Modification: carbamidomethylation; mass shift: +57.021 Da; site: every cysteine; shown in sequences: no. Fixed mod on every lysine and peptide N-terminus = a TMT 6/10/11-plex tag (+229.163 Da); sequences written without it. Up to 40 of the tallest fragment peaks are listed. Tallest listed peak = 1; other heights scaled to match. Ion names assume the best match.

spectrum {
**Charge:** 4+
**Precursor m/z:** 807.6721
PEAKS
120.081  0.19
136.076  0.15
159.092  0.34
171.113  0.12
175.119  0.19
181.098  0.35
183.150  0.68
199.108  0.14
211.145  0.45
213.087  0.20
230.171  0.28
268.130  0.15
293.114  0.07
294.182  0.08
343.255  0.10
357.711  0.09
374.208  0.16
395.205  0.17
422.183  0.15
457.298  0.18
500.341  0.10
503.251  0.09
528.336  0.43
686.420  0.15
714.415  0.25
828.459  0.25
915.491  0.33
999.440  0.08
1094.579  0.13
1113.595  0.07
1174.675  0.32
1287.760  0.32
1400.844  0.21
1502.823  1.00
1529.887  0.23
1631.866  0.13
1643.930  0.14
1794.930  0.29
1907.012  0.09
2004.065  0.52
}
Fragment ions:
Imm-F: 120.081
Imm-Y: 136.076
y(1): 175.119
tag ion: 230.171
y(3): 395.205
y(9): 999.440
b(6): 1174.675
b(7): 1287.760
b(8): 1400.844
b(9): 1529.887
b(10): 1643.930
Matches:
* KLSEEEILENPDLFLTSEATDYGR [90%]
Mods: only the fixed ones
Calculated monoisotopic mass: 3226.6651 Da
Explained intensity: 24%
Bond coverage: 8 of 23
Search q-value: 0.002
Protein: Reticulocalbin-2 (RCN2, Q14257)
Residues: 282-305
Taxon: Homo sapiens
Stretches of unproven order: K1-E6, P11-L15, T16-D21, Y22-G23

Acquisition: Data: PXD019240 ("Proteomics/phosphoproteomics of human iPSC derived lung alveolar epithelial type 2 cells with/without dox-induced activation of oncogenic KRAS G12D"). The sample analysed here came from Homo sapiens. The sample: strain: iPSC line with NKX2-1 GFP and SFTPC tdTomato reporters; material: iPSC-derived alveolar epithelial type 2 cells; genotype: doxycycline-inducible KRAS G12D in AAVS1; extract: whole proteome; tmt mix: doxycycline vs vehicle. For digestion, trypsin was used. Data acquired on Q Exactive HF-X. Peaks come from MaxQuant's processed lists, in which most multiply charged fragments are given as 1+.